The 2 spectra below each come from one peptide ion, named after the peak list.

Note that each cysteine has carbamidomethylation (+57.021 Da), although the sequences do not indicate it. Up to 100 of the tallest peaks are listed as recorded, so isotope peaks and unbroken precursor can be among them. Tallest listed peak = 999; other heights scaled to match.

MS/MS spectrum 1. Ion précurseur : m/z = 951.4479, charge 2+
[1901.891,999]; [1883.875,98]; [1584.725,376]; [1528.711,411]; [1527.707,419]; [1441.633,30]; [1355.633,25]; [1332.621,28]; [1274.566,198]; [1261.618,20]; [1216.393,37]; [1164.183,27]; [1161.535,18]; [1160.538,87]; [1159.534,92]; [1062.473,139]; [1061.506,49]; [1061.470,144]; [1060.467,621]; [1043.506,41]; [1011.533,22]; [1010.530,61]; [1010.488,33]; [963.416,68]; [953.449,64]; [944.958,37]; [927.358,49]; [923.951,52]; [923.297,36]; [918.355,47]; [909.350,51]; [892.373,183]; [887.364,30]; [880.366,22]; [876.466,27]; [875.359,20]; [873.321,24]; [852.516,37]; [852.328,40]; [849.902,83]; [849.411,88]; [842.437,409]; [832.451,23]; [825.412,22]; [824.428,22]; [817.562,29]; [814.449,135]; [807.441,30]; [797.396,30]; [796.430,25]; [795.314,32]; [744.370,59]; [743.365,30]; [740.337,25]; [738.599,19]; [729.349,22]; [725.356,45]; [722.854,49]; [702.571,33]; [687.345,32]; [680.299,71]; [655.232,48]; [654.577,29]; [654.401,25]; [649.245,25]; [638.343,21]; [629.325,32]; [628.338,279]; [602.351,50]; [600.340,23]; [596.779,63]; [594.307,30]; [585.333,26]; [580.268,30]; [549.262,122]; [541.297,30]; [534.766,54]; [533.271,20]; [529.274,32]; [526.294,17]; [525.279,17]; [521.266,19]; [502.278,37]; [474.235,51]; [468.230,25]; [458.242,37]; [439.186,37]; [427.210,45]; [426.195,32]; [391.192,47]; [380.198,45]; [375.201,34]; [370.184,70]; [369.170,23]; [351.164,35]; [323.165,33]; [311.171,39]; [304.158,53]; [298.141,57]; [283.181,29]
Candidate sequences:
1) GFIGPGVDVPAPDMSTGER - 0.99
Precursor error: -9.3 ppm | Intensity explained: 66% | Bond coverage: 13 of 18 | Stretches of unproven order: G1-F2, P5-G6, S15-G17, E18-R19
Assigned peaks:
y2: 304.158
int GPGV: 311.171
b4: 375.201
b6: 529.274
y5: 549.262
y11(2+): 580.268
b7: 628.338
y6: 680.299
b8-H2O: 725.356
b8: 743.365
y7: 795.314
b9-H2O: 824.428
b9: 842.437
y17(2+): 849.411
y8-NH3: 875.359
y8: 892.373
y9: 963.416
b11: 1010.530
b11+i: 1011.533
y10: 1060.467
y10+i: 1061.470
y10+2i: 1062.473
y11: 1159.534
y11+i: 1160.538
y11+2i: 1161.535
y12: 1274.566
y13-H2O: 1355.633
y15: 1527.707
y15+i: 1528.711
y16: 1584.725
precursor: 1901.891

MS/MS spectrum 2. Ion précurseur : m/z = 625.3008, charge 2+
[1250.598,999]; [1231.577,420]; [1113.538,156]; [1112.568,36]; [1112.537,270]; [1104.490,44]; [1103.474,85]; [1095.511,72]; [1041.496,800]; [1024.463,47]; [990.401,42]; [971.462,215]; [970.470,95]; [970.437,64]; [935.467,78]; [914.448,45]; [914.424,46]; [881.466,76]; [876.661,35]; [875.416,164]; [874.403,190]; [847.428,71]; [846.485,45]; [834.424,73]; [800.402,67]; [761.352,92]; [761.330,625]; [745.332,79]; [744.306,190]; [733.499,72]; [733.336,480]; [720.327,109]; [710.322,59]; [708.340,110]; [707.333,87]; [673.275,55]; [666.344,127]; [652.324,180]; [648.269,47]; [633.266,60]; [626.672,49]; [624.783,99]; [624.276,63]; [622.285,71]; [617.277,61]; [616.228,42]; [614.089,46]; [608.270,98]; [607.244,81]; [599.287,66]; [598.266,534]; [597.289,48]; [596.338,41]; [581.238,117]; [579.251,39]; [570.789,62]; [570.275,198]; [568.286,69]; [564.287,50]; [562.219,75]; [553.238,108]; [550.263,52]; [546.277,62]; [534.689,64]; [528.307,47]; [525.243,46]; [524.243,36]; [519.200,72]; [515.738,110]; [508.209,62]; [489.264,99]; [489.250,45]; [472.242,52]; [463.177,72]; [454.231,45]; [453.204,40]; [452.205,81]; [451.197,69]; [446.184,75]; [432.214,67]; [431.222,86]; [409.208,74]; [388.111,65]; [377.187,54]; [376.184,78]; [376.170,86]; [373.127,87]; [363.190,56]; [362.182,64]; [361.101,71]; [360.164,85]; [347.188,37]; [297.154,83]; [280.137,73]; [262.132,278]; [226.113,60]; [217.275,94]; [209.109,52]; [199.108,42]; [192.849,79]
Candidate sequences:
1) HAAGNFYINDK - 0.99
Precursor error: -1.3 ppm | Intensity explained: 42% | Bond coverage: 8 of 10 | Stretches of unproven order: G4-N5, N9-D10
Assigned peaks:
b3-H2O: 262.132
b3: 280.137
y3: 376.184
b5: 451.197
y4-NH3: 472.242
y4: 489.264
a6: 570.275
b6-NH3: 581.238
b6: 598.266
y5: 652.324
a7: 733.336
b7-NH3: 744.306
b7: 761.330
b8: 874.403
b9-H2O: 970.437
y8: 970.470
y9-NH3: 1024.463
y9: 1041.496
y10-NH3: 1095.511
b10: 1103.474
y10: 1112.537
y10+i: 1113.538

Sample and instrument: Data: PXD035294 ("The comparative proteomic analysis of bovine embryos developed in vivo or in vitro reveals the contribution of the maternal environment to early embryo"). Sample: Bos taurus. The study compares the proteome of bovine embryos developed in vivo (recovered from superovulated, inseminated donors) with embryos produced in vitro, to assess the maternal contribution to early development. Pools of 4 grade-1 embryos at five stages (4-6 cell, 8-12 cell, morula, compact morula, blastocyst) were analysed by label-free quantitative nanoLC-MS/MS, with 3-4 pools per origin and stage. Protease for the digest: trypsin. The instrument used was timsTOF.